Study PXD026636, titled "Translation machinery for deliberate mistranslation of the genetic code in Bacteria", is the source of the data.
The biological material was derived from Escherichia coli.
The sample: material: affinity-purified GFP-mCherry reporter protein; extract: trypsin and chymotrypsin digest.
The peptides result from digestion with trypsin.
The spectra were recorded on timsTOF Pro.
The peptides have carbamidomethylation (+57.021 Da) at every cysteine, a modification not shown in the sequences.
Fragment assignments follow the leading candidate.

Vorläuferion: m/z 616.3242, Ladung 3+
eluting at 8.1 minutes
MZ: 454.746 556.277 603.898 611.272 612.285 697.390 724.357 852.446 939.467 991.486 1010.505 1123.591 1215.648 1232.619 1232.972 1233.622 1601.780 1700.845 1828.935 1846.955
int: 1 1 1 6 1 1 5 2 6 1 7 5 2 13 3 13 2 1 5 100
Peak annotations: 454.746 b8++, 611.272 b5+, 724.357 b6+, 852.446 y7+, 939.467 y8+, 1010.505 y9+, 1123.591 y10+, 1601.780 b14+, 1700.845 b15+, 1846.955 prec+
Plausible peptides:
1) RAMHDIIASDTFDKVK	very likely
Chemical formula: C80H131N23O25S | Precursor neutral mass: 1845.951 Da